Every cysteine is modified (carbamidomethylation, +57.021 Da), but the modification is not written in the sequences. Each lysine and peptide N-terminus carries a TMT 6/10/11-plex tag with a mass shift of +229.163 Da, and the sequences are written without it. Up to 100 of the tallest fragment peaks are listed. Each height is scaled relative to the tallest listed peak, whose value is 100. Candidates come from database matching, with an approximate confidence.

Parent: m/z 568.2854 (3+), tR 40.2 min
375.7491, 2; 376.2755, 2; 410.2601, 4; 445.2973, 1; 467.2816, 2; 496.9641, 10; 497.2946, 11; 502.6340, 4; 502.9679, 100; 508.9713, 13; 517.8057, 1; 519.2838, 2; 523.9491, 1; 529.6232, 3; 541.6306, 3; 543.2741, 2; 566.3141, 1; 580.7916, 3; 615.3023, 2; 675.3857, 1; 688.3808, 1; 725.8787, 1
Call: KYS(+79.97)NES(+79.97)K
Confidence: 90%
Competing matches: none
Modified residues: phosphorylation on S3 and phosphorylation on S6
Formula: C60[13C]12H120N13[15N]3O26P2
Calculated mass: 1701.8349 Da
Mass error: -0.3 ppm
Share of listed intensity explained: 11%
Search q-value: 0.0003
Residues whose order the peaks leave open: K1-Y2, S3-E5
Annotated peaks:
- b3-H3PO4++, 410.26
- b5++, 580.79
- y1, 376.28
- b4-H3PO4++, 467.28
- b6-H3PO4++, 615.30
- b2++, 375.75
- y2, 543.27
- y2-H3PO4, 445.30
- y4-H3PO4, 688.38

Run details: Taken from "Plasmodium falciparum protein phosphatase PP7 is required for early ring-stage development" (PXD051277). Sampled organism(s): Plasmodium falciparum 3D7. Sample conditions: strain: 3D7 DiCre PP7-HA:loxP; material: schizonts (saponin-lysed parasite pellet); medium: RPMI 1640 with Albumax II in human erythrocytes; extract: SMOAC phosphopeptide enrichment, basic reversed-phase fractionation; tmt channels: vehicle (DMSO) vs rapamycin-induced PP7 disruption, 5 each; fraction: fraction 4. Digestion protease: trypsin. These are CID spectra acquired on Orbitrap Eclipse.